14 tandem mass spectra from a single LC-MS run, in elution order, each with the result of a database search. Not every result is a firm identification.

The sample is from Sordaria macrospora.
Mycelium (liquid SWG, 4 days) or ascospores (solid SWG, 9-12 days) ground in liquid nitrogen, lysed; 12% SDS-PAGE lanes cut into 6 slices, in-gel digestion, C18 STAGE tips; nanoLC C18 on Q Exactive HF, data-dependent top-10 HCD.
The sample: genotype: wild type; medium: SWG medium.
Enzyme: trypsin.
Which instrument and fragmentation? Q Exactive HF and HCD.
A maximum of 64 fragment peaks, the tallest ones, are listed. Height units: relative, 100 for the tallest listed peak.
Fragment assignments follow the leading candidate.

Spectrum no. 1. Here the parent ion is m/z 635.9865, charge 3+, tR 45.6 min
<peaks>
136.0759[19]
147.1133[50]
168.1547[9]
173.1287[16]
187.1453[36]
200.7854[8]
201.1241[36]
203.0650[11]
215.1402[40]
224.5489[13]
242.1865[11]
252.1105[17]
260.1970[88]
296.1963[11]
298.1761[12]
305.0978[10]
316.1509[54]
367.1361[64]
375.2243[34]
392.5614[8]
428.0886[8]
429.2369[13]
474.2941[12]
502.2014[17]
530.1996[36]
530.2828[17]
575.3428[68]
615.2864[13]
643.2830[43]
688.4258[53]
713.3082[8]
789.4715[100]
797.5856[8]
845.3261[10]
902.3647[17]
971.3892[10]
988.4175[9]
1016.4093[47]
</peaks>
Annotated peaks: 147.1133 = y1, 260.1970 = y2, 375.2243 = y3, 474.2941 = y4, 575.3428 = y5, 688.4258 = y6, 789.4715 = y7, 252.1105 = b3, 367.1361 = b4, 530.1996 = b5, 643.2830 = b6, 902.3647 = b9, 1016.4093 = b10, 242.1865 = y2-H2O, 502.2014 = a5, 615.2864 = a6, 988.4175 = a10, 173.1287 = int LS-CO, 187.1453 = int TL-CO, 201.1241 = int LS, 203.0650 = int SD, 215.1402 = int TL, 316.1509 = int LSD, 429.2369 = int LTVD, 136.0759 = Y immonium
Ranked matches:
* GGHDYLSDGNVTLTVDLK at M+2 99%
Calculated mass: 1902.9323 Da
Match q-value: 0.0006
Protein match: ATP-dependent (S)-NAD(P)H-hydrate dehydratase (SMACR_05960, A0A8S8ZX70)
Taxon: Sordaria macrospora
Measured neutral mass: 1904.938 Da (M+2 peak)

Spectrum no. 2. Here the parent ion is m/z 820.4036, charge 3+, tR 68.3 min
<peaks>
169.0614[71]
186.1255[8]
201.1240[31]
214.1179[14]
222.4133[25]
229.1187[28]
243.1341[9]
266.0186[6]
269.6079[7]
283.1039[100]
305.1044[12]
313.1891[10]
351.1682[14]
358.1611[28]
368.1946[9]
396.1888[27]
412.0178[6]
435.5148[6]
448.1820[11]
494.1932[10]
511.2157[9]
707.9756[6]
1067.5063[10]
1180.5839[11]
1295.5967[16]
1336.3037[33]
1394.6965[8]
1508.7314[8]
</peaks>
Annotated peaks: 1067.5063 = y9, 1180.5839 = y10, 1295.5967 = y11, 1394.6965 = y12, 1508.7314 = y13, 169.0614 = b2, 283.1039 = b3, 396.1888 = b4, 511.2157 = b5, 494.1932 = b5-NH3, 368.1946 = a4, 186.1255 = int VN-CO, 201.1240 = int LD-CO, 214.1179 = int VN, 229.1187 = int LD, 243.1341 = int IE, 313.1891 = int VVN, 358.1611 = int DIE
Ranked matches:
* AN[Ammonia-loss]NLDIEVVNVDLEAANEDYKK 35%
* anything else 65%
Measured neutral mass: 2458.189 Da

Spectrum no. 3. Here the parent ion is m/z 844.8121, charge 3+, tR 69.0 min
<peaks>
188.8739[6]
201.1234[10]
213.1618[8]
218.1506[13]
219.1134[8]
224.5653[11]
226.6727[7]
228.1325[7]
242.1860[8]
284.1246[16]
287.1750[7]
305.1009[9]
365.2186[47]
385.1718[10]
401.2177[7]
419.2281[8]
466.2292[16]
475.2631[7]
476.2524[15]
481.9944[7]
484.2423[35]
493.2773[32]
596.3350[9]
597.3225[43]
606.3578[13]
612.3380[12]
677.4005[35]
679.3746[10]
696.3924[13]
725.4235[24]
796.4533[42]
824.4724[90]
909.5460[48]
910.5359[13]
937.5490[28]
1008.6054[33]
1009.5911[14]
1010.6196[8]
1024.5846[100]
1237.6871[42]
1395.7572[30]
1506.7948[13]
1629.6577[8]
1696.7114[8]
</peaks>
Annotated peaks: 218.1506 = y2, 365.2186 = y3, 493.2773 = y4, 606.3578 = y5, 677.4005 = y6, 824.4724 = y7, 937.5490 = y8, 1024.5846 = y9, 1237.6871 = y12, 1395.7572 = y14, 596.3350 = b6, 796.4533 = b8, 909.5460 = b9, 1008.6054 = b10, 201.1234 = y2-NH3, 475.2631 = y4-H2O, 476.2524 = y4-NH3, 1506.7948 = y15-NH3, 679.3746 = b7-H2O, 696.3924 = b15-NH3^2, 213.1618 = int VL, 219.1134 = int FA, 228.1325 = int VQ, 242.1860 = int LK, 284.1246 = int PGE, 385.1718 = int PGET, 419.2281 = int SLFA, 484.2423 = int PGETV, 597.3225 = int PGETVL
Ranked matches:
* ALKPGETVLVQGTGGVSLFALQFAK at M+1 95%
Calculated mass: 2530.4159 Da
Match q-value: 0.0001
Protein match: Enoyl reductase (ER) domain-containing protein (SMACR_08655, A0A8S8ZHV9)
Taxon: Sordaria macrospora
Measured neutral mass: 2531.414 Da (M+1 peak)

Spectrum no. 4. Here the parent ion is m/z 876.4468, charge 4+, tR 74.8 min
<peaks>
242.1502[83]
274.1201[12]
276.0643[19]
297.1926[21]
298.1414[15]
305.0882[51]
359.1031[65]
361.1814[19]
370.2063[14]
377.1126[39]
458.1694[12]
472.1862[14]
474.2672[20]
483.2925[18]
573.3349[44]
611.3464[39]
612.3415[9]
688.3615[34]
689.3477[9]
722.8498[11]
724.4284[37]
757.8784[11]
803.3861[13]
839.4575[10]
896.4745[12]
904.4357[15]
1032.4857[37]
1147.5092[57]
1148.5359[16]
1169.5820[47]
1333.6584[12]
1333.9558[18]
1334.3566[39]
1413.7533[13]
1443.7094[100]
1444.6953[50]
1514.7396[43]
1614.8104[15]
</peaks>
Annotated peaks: 361.1814 = y3, 474.2672 = y4, 573.3349 = y5, 688.3615 = y6, 803.3861 = y7, 904.4357 = y8, 1032.4857 = y9, 1147.5092 = y10, 1443.7094 = y13, 1514.7396 = y14, 757.8784 = y14^2, 242.1502 = b2, 483.2925 = b5, 611.3464 = b6, 724.4284 = b7, 839.4575 = b8, 896.4745 = b9, 1413.7533 = b14, 1169.5820 = b12-H2O, 274.1201 = int IC[Carbamidomethyl], 276.0643 = int C[Carbamidomethyl]D, 297.1926 = int PAK, 359.1031 = int C[Carbamidomethyl]DT-H2O, 370.2063 = int QLGA, 377.1126 = int C[Carbamidomethyl]DT
Ranked matches:
* IQLGAQIDGFGSIIC[Carbamidomethyl]DTVVAPAKDQTDDVIEGR at M+1 99%
Calculated mass: 3500.7457 Da
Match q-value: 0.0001
Protein match: Curved DNA-binding protein (SMACR_01860, A0A8S8ZYR5)
Taxon: Sordaria macrospora
Measured neutral mass: 3501.758 Da (M+1 peak)

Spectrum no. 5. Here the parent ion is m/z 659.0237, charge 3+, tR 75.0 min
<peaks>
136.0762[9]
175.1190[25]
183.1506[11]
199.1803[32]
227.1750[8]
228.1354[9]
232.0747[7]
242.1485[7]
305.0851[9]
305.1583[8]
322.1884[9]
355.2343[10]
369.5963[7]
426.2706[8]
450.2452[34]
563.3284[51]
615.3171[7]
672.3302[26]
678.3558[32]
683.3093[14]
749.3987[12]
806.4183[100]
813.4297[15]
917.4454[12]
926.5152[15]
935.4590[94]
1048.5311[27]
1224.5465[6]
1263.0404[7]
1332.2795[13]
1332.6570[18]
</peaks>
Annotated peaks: 175.1190 = y1, 322.1884 = y2, 450.2452 = y3, 563.3284 = y4, 678.3558 = y5, 749.3987 = y6, 806.4183 = y7, 935.4590 = y8, 1048.5311 = y9, 227.1750 = b2, 355.2343 = b3, 426.2706 = b4, 813.4297 = b7, 926.5152 = b8, 305.1583 = y2-NH3, 917.4454 = y8-H2O, 199.1803 = a2, 228.1354 = int LN, 232.0747 = int AC[Carbamidomethyl], 242.1485 = int LQ
Ranked matches:
* LLQAC[Carbamidomethyl]LNLLEGADIQFR at M+1 99%
Calculated mass: 1973.0404 Da
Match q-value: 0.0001
Protein match: ATP phosphoribosyltransferase (SMACR_02770, A0A8S8ZZE3)
Taxon: Sordaria macrospora
Measured neutral mass: 1974.049 Da (M+1 peak)

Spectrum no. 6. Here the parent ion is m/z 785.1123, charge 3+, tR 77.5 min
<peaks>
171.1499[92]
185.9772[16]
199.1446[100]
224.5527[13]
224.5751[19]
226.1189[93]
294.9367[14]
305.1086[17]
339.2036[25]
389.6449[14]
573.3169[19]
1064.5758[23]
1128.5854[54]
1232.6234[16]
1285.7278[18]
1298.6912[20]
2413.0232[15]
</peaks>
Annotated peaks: 1128.5854 = y11, 1298.6912 = y13, 199.1446 = b2, 171.1499 = a2, 226.1189 = int PQ, 339.2036 = int PQL
Ranked matches:
* VVAPQLYLAVGISGAIQHLAGM[Oxidation]K at M+1 60%
* anything else 40%
Measured neutral mass: 2352.315 Da (M+1 peak)

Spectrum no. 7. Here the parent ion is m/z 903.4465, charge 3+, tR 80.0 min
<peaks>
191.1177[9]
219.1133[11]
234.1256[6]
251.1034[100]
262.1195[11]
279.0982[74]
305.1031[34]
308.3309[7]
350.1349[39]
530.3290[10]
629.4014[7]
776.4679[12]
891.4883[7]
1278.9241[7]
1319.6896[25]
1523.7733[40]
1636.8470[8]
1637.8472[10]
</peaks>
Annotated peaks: 530.3290 = y4, 629.4014 = y5, 776.4679 = y6, 891.4883 = y7, 1319.6896 = y11, 1523.7733 = y13, 1636.8470 = y14, 279.0982 = b2, 350.1349 = b3, 251.1034 = a2, 191.1177 = int AF-CO, 219.1133 = int AF, 234.1256 = int FN-CO, 262.1195 = int FN, 1637.8472 = y14 isotope
Ranked matches:
* DYAFNFANQLGFGENKDFVELLR at M+1 80%
* anything else 20%
Measured neutral mass: 2707.318 Da (M+1 peak)

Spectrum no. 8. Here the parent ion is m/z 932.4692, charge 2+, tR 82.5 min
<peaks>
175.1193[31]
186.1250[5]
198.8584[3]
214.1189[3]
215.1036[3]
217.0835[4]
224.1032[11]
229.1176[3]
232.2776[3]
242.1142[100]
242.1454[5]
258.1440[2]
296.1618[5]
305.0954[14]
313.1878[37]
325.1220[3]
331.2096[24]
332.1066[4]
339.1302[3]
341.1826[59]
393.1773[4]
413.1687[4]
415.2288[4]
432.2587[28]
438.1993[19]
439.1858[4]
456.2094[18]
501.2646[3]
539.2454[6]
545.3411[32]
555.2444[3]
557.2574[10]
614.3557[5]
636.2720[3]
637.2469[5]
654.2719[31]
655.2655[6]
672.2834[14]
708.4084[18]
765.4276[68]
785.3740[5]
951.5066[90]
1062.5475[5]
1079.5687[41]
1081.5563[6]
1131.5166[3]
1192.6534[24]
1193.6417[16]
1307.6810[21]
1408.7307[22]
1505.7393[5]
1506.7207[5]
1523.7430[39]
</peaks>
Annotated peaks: 175.1193 = y1, 331.2096 = y3, 432.2587 = y4, 545.3411 = y5, 708.4084 = y6, 765.4276 = y7, 951.5066 = y8, 1079.5687 = y9, 1192.6534 = y10, 1307.6810 = y11, 1408.7307 = y12, 1523.7430 = y13, 242.1142 = b2, 341.1826 = b3, 456.2094 = b4, 557.2574 = b5, 672.2834 = b6, 785.3740 = b7, 415.2288 = y4-NH3, 1062.5475 = y9-NH3, 1505.7393 = y13-H2O, 1506.7207 = y13-NH3, 224.1032 = b2-H2O, 438.1993 = b4-H2O, 439.1858 = b4-NH3, 539.2454 = b5-H2O, 654.2719 = b6-H2O, 655.2655 = b6-NH3, 214.1189 = a2, 313.1878 = a3, 215.1036 = int VD, 217.0835 = int DT, 229.1176 = int DL, 258.1440 = int TGV
Ranked matches:
* [Formyl]-VNVDTDLQWGYLTGVR 90%
Calculated mass: 1862.9163 Da
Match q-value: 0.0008
Protein match: Fructose-bisphosphate aldolase (SMACR_08213, A0A8S8ZDL3)
Taxon: Sordaria macrospora
Measured neutral mass: 1862.924 Da

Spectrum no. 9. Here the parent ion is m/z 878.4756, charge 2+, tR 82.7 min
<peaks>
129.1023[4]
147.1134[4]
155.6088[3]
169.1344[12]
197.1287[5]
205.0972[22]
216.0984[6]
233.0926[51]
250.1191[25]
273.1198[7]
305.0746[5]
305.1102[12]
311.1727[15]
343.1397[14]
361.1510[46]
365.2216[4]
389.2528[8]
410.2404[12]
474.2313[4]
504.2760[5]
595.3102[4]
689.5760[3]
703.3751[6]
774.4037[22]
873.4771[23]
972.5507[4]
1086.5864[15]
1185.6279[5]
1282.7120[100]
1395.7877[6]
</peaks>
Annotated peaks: 389.2528 = y3, 504.2760 = y4, 703.3751 = y6, 774.4037 = y7, 873.4771 = y8, 972.5507 = y9, 1086.5864 = y10, 1282.7120 = y12, 1395.7877 = y13, 233.0926 = b2, 361.1510 = b3, 474.2313 = b4, 343.1397 = b3-H2O, 205.0972 = a2, 169.1344 = int PV-CO, 197.1287 = int PV, 311.1727 = int PVN, 410.2404 = int PVNV
Ranked matches:
* [Formyl]-GFQLPVNVVAQADLTR 80%
* anything else 20%
Measured neutral mass: 1754.937 Da

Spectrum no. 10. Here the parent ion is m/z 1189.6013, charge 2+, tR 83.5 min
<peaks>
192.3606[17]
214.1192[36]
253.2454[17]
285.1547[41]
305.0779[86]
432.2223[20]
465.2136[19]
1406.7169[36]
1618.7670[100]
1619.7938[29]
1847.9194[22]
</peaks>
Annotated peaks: 1406.7169 = y11, 1618.7670 = y13, 214.1192 = b2, 285.1547 = b3, 432.2223 = b4, 1619.7938 = b14
Ranked matches:
* NVAFVLDPDGYWIELVQNER at M+1 90%
Calculated mass: 2376.1750 Da
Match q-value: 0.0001
Protein match: Lactoylglutathione lyase (SMACR_03451, A0A8S8ZWS3)
Taxon: Sordaria macrospora
Measured neutral mass: 2377.188 Da (M+1 peak)

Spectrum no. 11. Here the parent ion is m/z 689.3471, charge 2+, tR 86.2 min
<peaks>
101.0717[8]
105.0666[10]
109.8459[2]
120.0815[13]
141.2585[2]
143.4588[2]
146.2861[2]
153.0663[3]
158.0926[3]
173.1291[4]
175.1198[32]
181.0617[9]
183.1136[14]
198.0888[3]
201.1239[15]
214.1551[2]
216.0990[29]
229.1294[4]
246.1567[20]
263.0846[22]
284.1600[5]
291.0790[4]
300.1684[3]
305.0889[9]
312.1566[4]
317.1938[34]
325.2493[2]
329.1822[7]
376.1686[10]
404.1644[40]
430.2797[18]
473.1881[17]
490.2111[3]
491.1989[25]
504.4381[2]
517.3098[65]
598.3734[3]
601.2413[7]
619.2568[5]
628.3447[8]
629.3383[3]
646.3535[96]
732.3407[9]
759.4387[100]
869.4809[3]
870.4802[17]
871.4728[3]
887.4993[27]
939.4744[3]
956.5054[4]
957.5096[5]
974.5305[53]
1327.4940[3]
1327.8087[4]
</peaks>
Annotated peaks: 175.1198 = y1, 246.1567 = y2, 317.1938 = y3, 430.2797 = y4, 517.3098 = y5, 646.3535 = y6, 759.4387 = y7, 887.4993 = y8, 974.5305 = y9, 291.0790 = b2, 404.1644 = b3, 491.1989 = b4, 619.2568 = b5, 732.3407 = b6, 158.0926 = y1-NH3, 229.1294 = y2-NH3, 300.1684 = y3-NH3, 628.3447 = y6-H2O, 869.4809 = y8-H2O, 957.5096 = y9-NH3, 473.1881 = b4-H2O, 601.2413 = b5-H2O, 263.0846 = a2, 376.1686 = a3, 173.1291 = int LS-CO, 183.1136 = int LS-H2O, 198.0888 = int SQ-H2O, 201.1239 = int LS, 216.0990 = int SQ, 329.1822 = int LSQ, 101.0717 = Q immonium, 120.0815 = F immonium
Ranked matches:
* C[Pyro-carbamidomethyl]FLSQLESLAAR 75%
* anything else 25%
Measured neutral mass: 1376.680 Da

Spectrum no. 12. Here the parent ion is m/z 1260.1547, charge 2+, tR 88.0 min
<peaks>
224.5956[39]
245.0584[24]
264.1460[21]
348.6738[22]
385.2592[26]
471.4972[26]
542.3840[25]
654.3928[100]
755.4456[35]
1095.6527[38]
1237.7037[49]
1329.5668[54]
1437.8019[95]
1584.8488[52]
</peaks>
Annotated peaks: 385.2592 = y3, 654.3928 = y6, 755.4456 = y7, 1095.6527 = y10, 1237.7037 = y12, 1437.8019 = y14, 1584.8488 = y15
Ranked matches:
* VLGFSDEWFAEAANLITPTAPIR at M+1 90%
Calculated mass: 2517.2904 Da
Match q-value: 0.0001
Protein match: allantoicase (SMACR_02497, A0A8S8ZGK0)
Taxon: Sordaria macrospora
Measured neutral mass: 2518.295 Da (M+1 peak)

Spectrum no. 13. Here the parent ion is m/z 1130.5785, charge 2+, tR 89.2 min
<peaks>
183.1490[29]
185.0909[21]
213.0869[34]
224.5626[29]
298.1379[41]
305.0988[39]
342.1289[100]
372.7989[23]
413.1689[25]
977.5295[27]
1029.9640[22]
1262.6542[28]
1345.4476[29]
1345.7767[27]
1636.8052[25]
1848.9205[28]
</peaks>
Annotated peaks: 977.5295 = y9, 1262.6542 = y12, 213.0869 = b2, 342.1289 = b3, 413.1689 = b4, 185.0909 = a2, 298.1379 = int PEA
Ranked matches:
* DPEAPIFQVADVGLVGDLFEK at M+1 75%
* DPEAPIFQ[Deamidated]VADVGLVGDLFEK 15%
The extra dalton could be deamidation or an isotope peak.
Protein match: Probable electron transfer flavoprotein subunit alpha (SMACR_01843, A0A8S9A3W1)
Taxon: Sordaria macrospora
Measured neutral mass: 2259.142 Da (M+1 peak)

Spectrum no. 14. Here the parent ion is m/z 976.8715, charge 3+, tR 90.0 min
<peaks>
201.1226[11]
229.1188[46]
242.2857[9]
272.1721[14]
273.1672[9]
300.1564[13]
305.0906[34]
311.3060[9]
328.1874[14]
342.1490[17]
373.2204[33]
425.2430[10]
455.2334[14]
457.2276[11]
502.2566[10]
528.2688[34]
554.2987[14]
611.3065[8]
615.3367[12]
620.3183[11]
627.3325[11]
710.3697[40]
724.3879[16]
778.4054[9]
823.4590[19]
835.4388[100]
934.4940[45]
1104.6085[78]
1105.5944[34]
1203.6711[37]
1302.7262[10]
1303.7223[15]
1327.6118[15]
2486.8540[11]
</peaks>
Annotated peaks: 272.1721 = y2, 373.2204 = y3, 502.2566 = y4, 615.3367 = y5, 778.4054 = y6, 835.4388 = y7, 934.4940 = y8, 1104.6085 = y10, 1203.6711 = y11, 1302.7262 = y12, 229.1188 = b2, 328.1874 = b3, 457.2276 = b4, 528.2688 = b5, 627.3325 = b6, 710.3697 = b7-H2O, 823.4590 = b8-H2O, 201.1226 = a2, 300.1564 = int VEA, 342.1490 = int PPM[Oxidation], 455.2334 = int PPM[Oxidation]I, 554.2987 = int PPM[Oxidation]IV, 1303.7223 = y12 isotope
Ranked matches:
* EVVEAVTIIDTPPM[Oxidation]IVVGLVGYIETPR at M+2 99%
Calculated mass: 2925.5773 Da
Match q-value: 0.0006
Protein match: Large ribosomal subunit protein uL3 (SMACR_04198, A0A8S8ZHN6)
Taxon: Sordaria macrospora
Measured neutral mass: 2927.593 Da (M+2 peak)